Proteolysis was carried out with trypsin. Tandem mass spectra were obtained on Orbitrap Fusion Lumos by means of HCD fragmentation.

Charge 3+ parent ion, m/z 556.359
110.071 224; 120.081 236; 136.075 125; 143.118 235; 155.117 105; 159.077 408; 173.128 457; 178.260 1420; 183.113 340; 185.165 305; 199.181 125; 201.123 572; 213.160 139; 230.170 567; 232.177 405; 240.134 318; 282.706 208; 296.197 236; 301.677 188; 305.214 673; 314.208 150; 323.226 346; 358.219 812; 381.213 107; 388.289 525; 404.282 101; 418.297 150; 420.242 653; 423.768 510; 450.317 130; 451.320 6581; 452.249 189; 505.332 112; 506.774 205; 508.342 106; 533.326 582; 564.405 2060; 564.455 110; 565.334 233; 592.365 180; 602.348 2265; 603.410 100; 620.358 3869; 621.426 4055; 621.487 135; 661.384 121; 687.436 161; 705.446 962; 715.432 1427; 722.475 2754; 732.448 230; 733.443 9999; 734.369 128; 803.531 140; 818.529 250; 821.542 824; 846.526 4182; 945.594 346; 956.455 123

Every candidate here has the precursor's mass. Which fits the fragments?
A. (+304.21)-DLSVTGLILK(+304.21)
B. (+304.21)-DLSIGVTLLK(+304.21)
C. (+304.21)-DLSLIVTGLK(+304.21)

It's C: (+304.21)-DLSLIVTGLK(+304.21).

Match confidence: confident, 99%
Identified fragments: 451.320 y1, 564.405 y2, 282.706 y2^2, 621.426 y3, 722.475 y4, 821.542 y5, 420.242 b1, 533.326 b2, 620.358 b3, 733.443 b4, 846.526 b5, 945.594 b6, 705.446 y4-NH3, 803.531 y5-H2O, 602.348 b3-H2O, 715.432 b4-H2O, 505.332 a2, 592.365 a3, 818.529 a5, 159.077 internal-TG, 173.128 internal-LS-CO, 183.113 internal-LS-H2O, 185.165 internal-IV-CO, 201.123 internal-LS, 213.160 internal-IV, 296.197 internal-LSL-H2O, 314.208 internal-LSL, 305.214 intact tag